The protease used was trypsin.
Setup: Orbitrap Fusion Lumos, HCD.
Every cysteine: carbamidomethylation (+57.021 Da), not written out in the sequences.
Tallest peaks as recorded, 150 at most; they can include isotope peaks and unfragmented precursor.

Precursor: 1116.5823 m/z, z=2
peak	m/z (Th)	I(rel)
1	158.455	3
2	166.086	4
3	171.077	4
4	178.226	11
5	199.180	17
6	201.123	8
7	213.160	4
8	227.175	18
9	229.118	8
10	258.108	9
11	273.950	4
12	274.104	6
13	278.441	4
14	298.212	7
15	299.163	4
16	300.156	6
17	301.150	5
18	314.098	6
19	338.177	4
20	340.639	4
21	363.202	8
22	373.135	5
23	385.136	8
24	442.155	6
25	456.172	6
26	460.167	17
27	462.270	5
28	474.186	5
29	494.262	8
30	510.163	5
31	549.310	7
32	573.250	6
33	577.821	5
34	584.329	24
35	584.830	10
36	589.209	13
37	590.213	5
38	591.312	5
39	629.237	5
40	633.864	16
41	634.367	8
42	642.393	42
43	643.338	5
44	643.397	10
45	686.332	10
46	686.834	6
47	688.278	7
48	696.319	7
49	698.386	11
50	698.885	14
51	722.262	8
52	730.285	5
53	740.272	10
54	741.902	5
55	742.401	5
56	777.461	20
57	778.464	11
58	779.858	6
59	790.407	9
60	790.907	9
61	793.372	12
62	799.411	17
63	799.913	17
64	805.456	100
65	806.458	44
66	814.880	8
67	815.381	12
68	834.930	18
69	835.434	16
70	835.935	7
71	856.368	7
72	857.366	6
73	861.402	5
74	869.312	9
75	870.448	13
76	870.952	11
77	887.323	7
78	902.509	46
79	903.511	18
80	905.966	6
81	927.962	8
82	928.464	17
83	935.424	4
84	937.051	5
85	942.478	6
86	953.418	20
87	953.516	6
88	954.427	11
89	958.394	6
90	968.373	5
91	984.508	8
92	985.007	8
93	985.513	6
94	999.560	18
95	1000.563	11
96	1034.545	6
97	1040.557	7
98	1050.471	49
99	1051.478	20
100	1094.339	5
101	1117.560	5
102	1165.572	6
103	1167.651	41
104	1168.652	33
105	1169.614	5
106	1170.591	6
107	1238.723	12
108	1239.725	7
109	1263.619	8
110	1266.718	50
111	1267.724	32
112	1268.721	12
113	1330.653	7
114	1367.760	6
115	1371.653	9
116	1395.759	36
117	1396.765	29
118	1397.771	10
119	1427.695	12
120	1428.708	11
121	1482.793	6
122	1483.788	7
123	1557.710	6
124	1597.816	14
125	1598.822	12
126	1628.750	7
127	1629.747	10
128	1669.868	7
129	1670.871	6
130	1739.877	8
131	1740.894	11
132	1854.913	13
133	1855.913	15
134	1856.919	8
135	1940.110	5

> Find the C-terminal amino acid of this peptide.
F (phenylalanine).

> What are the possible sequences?
  LLASTRYPPPAVESDAADIVF, probability 0.99

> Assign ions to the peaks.
805.456	b7
1266.718	b12
902.509	b8
806.458	b7 isotope
642.393	b6
1167.651	b11
1395.759	b13
1168.652	b11 isotope
1267.724	b12 isotope
1396.765	b13 isotope
584.329	b11²⁺
777.461	a7
227.175	b2
903.511	b8 isotope
999.560	b9
834.930	b16²⁺
799.411	b15²⁺
799.913	b15²⁺ isotope
199.180	a2
835.434	b16²⁺ isotope
633.864	b12²⁺
1855.913	b18 isotope
698.885	b13²⁺ isotope
1597.816	b15
1854.913	b18
870.448	b17²⁺
1427.695	y14
1598.822	b15 isotope
1268.721	b12 2nd isotope
1238.723	a12
870.952	b17²⁺ isotope
1740.894	b17 isotope
1428.708	y14 isotope
778.464	a7 isotope
698.386	b13²⁺
1000.563	b9 isotope
584.830	b11²⁺ isotope
1397.771	b13 2nd isotope
643.397	b6 isotope
790.907	b15-H2O²⁺ isotope
258.108	internal DAA
790.407	b15-H2O²⁺
363.202	internal PPPA
634.367	b12²⁺ isotope
1739.877	b17
985.007	b19²⁺ isotope
229.118	internal VE
1856.919	b18 2nd isotope
984.508	b19²⁺
201.123	internal VE-CO
927.962	b18²⁺
494.262	internal PPAVE
1483.788	b14 isotope
835.935	b16²⁺ 2nd isotope
1330.653	y13
1239.725	a12 isotope
298.212	b3
300.156	internal AVE
274.104	internal SDA
1482.793	b14
985.513	b19²⁺ 2nd isotope
1367.760	a13
591.312	internal PPPAVE
462.270	internal PPPAV
741.902	b14²⁺
373.135	internal DAAD
742.401	b14²⁺ isotope
213.160	internal IV
166.086	y1

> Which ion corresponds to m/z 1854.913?
m/z 1854.913 is labelled b18, which refers to the first 18 residues (LLASTRYPPPAVESDAAD), charge 1+.

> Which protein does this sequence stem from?
Collagen alpha-3(VI) chain (COL6A3, P12111), residues 1419 to 1439.